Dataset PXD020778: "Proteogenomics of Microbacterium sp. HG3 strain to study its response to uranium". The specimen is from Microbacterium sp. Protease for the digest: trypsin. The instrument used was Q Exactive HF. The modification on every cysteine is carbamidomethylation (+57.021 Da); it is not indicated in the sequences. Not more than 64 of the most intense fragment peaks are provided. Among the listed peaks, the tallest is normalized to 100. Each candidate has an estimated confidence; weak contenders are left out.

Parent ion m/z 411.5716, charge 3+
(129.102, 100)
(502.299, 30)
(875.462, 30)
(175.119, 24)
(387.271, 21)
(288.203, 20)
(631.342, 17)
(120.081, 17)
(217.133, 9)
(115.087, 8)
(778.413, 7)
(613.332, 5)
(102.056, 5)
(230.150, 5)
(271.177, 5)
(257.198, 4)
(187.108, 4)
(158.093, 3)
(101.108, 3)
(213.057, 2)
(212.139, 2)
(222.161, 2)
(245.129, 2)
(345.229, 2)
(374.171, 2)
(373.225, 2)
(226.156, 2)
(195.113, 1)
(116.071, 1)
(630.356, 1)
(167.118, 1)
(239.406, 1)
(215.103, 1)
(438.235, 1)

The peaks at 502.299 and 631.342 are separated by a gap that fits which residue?
Gap 129.043: glutamate (E), residue mass 129.043.

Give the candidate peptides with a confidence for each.
1) TKKPFEDVIR | very high

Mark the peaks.
imm(K) 101.11, imm(E) 102.06, imm(F) 120.08, y1-NH3 158.09, y1 175.12, internal DV-CO 187.11, b2-H2O 212.14, internal DV 215.10, internal PF-CO 217.13, internal KP 226.16, b2 230.15, internal PF 245.13, internal KK 257.20, y2-NH3 271.18, y2 288.20, internal KPF 373.23, internal PFE 374.17, y3 387.27, y7++ 438.24, y4 502.30, y5-H2O 613.33, y5 631.34, y6 778.41, y7 875.46